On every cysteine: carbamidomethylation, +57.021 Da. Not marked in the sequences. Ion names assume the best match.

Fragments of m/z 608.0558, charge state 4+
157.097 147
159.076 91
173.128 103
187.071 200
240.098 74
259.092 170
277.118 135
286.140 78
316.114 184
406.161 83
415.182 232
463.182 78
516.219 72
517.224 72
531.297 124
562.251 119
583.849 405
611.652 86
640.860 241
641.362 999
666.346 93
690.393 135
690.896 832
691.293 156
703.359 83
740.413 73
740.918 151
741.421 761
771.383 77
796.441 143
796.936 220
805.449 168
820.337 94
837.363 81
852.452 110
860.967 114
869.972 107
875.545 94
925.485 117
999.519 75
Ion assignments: no assignments
Candidate: unknown

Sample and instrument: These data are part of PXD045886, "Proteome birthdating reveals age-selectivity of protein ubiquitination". The analysed material came from Homo sapiens. Conditions of this sample: treatment: vehicle (DMSO). The digestion used trypsin. Fragmentation by HCD; spectra measured on Orbitrap Fusion Lumos.